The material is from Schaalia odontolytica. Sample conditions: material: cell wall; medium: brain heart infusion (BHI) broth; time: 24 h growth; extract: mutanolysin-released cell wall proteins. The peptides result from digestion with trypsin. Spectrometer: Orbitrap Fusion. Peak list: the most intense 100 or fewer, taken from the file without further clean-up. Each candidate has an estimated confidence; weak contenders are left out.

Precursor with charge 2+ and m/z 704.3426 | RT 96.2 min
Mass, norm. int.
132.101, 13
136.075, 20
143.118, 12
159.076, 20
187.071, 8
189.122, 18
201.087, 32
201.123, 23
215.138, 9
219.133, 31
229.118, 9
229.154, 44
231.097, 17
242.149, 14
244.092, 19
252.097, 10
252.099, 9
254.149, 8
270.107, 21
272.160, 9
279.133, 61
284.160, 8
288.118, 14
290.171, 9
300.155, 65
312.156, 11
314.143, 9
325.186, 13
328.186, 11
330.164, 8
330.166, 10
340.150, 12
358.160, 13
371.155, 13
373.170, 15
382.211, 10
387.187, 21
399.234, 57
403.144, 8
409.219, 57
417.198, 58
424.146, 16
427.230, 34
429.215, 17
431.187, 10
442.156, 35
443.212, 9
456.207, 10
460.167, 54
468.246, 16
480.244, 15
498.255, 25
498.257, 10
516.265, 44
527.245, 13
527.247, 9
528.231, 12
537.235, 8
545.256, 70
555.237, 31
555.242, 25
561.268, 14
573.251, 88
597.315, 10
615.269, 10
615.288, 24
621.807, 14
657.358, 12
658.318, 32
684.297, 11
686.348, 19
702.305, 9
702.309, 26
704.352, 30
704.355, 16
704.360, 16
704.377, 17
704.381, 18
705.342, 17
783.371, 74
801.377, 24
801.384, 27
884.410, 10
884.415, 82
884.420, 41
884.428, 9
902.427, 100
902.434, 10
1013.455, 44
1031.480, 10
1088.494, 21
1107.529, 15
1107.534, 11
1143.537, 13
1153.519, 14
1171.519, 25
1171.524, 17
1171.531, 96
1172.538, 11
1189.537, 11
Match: M[+15.9949]PALGESVTEGTVT
How sure: fairly high
Elemental formula: C58H98N14O24S | Calculated monoisotopic mass: 1406.6599 Da | Error: +7.6 ppm | Explained intensity: 35% | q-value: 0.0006 | Precursor neutral mass: 1406.671 Da | Cleavage: one end was not made by the enzyme
Peaks accounted for: 201.123 (y2-H2O) | 219.133 (y2) | 242.149 (int. ALG) | 270.107 (int. TEG-H2O) | 288.118 (int. TEG) | 300.155 (int. LGE) | 312.156 (int. VTE-H2O) | 330.166 (int. VTE) | 373.170 (int. GESV) | 387.187 (int. LGES) | 417.198 (int. ESVT) | 429.215 (b4) | 468.246 (int. PALGE) | 615.288 (b6) | 684.297 (b7-H2O) | 702.309 (b7) | 783.371 (b8-H2O) | 801.384 (b8) | 884.420 (b9-H2O) | 902.427 (b9) | 1013.455 (b10-H2O) | 1031.480 (b10) | 1088.494 (b11) | 1171.531 (b12-H2O) | 1172.538 (b12-H2O M+1) | 1189.537 (b12)